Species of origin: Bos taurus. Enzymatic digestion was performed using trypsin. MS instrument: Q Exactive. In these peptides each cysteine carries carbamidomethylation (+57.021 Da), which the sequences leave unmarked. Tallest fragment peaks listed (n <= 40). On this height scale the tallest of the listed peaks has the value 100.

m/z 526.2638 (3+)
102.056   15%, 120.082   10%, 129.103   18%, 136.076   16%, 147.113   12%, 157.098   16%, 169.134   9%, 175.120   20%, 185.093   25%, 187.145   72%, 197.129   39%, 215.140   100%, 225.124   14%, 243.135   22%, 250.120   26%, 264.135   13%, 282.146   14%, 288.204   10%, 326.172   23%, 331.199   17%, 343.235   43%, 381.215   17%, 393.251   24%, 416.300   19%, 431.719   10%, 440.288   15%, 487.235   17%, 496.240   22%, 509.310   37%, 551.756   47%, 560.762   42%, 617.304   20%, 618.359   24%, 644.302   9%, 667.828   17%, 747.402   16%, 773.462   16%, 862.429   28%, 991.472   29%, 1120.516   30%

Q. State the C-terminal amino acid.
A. R (arginine).

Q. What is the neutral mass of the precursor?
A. Computed: 1575.770 Da. Method: (m/z − 1.00728) × 3.

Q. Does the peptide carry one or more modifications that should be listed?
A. Negative.

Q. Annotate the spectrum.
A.
  102.06 a1
  175.12 y1
  215.14 a2
  225.12 b2-H2O
  243.14 b2
  288.20 y2
  326.17 b3-H2O
  416.30 y3
  431.72 y7^2+
  487.24 y8-H2O^2+
  496.24 y8^2+
  551.76 y9-H2O^2+
  560.76 y9^2+
  617.30 y10^2+
  618.36 y5
  667.83 y11^2+
  747.40 y6
  862.43 y7
  991.47 y8
  1120.52 y9

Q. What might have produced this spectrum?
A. ELTLEEDESDKIR
Assignment confidence: 0.99

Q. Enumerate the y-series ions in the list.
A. y1, y2, y3, y5, y6, y7, y8, y9, y10 and y11.

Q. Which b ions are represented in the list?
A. b2.